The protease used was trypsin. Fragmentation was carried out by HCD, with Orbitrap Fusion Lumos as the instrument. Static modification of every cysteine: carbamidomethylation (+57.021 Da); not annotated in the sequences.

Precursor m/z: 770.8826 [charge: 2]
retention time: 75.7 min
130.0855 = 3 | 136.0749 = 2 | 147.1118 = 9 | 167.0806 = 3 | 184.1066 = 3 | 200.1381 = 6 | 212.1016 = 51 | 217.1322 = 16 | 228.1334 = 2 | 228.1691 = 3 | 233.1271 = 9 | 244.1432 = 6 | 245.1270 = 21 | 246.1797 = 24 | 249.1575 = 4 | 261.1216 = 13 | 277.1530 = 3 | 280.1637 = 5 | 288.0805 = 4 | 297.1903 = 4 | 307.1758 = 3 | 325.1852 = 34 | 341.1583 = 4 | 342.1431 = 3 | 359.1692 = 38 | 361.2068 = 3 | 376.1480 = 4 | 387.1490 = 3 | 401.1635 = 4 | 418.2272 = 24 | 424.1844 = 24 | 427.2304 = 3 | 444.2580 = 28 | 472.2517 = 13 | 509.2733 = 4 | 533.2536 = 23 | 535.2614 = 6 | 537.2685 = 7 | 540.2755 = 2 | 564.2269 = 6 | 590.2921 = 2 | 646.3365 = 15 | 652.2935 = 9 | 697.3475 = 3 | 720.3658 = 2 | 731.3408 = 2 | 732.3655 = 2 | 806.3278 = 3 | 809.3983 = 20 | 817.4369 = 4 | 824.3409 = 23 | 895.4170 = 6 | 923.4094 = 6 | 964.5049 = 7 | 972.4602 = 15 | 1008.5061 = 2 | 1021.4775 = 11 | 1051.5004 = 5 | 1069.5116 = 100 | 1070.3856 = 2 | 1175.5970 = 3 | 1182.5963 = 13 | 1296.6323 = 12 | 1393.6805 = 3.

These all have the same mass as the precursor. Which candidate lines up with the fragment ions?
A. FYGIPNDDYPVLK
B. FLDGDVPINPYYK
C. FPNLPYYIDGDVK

It is C, FPNLPYYIDGDVK.

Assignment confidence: very high, 99%
Fragment matches:
  130.0855 y(1)-NH3
  136.0749 Y immonium
  147.1118 y(1)
  184.1066 internal PN-CO
  200.1381 internal NL-CO
  212.1016 internal PN
  217.1322 a(2)
  228.1334 internal NL
  228.1691 y(2)-H2O
  233.1271 internal PY-CO
  245.1270 b(2)
  246.1797 y(2)
  249.1575 internal YI-CO
  261.1216 internal PY
  277.1530 internal YI
  288.0805 internal DGD
  325.1852 internal PNL
  341.1583 b(3)-H2O
  342.1431 b(3)-NH3
  359.1692 b(3)
  361.2068 y(3)
  387.1490 internal DGDV
  401.1635 internal IDGD
  418.2272 y(4)
  424.1844 internal PYY
  444.2580 a(4)
  472.2517 b(4)
  533.2536 y(5)
  535.2614 y(9)^2
  537.2685 internal LPYY
  646.3365 y(6)
  652.2935 internal PYYID
  697.3475 y(12)^2
  732.3655 b(6)
  809.3983 y(7)
  972.4602 y(8)
  1008.5061 b(8)
  1051.5004 y(9)-H2O
  1069.5116 y(9)
  1182.5963 y(10)
  1296.6323 y(11)
  1393.6805 y(12)